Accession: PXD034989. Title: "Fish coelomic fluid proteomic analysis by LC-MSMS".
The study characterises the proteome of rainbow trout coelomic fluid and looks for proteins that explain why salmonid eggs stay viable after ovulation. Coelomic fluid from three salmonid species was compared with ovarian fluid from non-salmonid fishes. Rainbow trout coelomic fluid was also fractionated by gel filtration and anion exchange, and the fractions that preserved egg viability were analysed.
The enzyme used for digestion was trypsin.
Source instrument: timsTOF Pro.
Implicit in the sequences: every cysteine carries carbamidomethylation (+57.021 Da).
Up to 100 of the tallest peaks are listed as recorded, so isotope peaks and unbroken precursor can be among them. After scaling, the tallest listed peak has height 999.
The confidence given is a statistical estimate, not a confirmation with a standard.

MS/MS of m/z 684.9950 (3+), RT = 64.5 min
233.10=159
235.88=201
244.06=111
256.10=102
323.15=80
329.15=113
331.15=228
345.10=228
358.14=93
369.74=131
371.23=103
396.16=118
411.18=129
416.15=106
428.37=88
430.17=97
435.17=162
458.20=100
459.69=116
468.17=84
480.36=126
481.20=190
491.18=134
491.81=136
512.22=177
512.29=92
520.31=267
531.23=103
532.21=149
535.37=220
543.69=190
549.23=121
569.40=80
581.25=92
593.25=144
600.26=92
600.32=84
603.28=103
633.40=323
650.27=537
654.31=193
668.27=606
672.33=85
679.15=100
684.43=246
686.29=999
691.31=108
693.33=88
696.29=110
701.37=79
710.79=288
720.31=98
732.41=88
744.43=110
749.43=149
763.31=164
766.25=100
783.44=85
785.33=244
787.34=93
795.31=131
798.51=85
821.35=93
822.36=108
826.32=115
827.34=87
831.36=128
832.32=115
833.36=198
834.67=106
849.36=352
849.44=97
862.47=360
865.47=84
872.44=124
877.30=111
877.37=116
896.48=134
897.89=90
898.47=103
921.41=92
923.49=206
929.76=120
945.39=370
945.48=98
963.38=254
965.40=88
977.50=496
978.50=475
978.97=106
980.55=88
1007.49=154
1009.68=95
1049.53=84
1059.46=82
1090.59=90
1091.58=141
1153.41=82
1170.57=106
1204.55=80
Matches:
1) HPNYSSYNIDNDIM(+15.99)LIK - probable
Formula: C90H137N23O30S; Precursor mass error: +0.5 ppm; Share of listed intensity explained: 34%; Bonds covered: 7 of 16; Order taken from the database: H1-Y4, S5-Y7, N11-D12, M14-K17
Marked peaks:
520.31 y(4)
633.40 y(5)
862.47 y(7)
977.50 y(8)
1090.59 y(9)
512.22 b(4)
849.36 b(7)
963.38 b(8)
710.79 b(12)²⁺
569.40 y(5)-CH4SO
684.43 y(6)-CH4SO
331.15 b(3)-H2O
581.25 b(5)-H2O
668.27 b(6)-H2O
831.36 b(7)-H2O
832.32 b(7)-NH3
945.39 b(8)-H2O
1059.46 b(9)-NH3
345.10 internal-DND
549.23 internal-PNYSS
978.50 y(8) M+1